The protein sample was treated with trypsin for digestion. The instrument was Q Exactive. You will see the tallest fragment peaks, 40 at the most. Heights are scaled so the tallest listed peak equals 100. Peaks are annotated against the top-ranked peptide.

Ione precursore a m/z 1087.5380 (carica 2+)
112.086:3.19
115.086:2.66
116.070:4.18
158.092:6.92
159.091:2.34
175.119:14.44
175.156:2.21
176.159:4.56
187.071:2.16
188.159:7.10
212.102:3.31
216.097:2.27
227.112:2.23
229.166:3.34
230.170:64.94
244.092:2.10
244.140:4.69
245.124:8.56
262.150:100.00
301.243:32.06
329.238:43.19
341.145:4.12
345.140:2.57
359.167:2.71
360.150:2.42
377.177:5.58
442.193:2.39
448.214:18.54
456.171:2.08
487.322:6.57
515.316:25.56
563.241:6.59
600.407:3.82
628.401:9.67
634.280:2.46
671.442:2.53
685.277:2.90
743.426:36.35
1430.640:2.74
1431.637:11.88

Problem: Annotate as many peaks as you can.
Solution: 262.150 -> y2+; 230.170 -> tag ion; 329.238 -> b1+; 743.426 -> b4+; 301.243 -> a1+; 515.316 -> b2+; 448.214 -> y4+; 175.119 -> y1+; 1431.637 -> y13+; 628.401 -> b3+; 245.124 -> y2-NH3+; 158.092 -> y1-NH3+; 563.241 -> y5+; 487.322 -> a2+; 377.177 -> y3+; 244.140 -> y2-H2O+; 341.145 -> int(PNE); 600.407 -> a3+; 212.102 -> int(PN); 112.086 -> R-NH3 immonium; 685.277 -> int(PNETNE); 359.167 -> y3-H2O+; 345.140 -> int(NET); 634.280 -> y6+; 360.150 -> y3-NH3+; 442.193 -> int(PNET); 159.091 -> W immonium; 216.097 -> int(TN); 187.071 -> int(AN[Deamidated]); 244.092 -> int(NE); 456.171 -> int(DPNE)

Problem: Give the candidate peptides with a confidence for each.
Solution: [TMT6plex]-VWLDPNETNEIAN[Deamidated]AN[Deamidated]SR
Estimated confidence: 90%
Not ruled out: none in contention

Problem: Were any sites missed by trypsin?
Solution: No site was missed.

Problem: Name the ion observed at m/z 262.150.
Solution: The peak at m/z 262.150 is the ion y2+, which here means the last 2 residues (SR), charge 1+.

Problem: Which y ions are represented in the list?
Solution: y1, y2, y3, y4, y5, y6 and y13.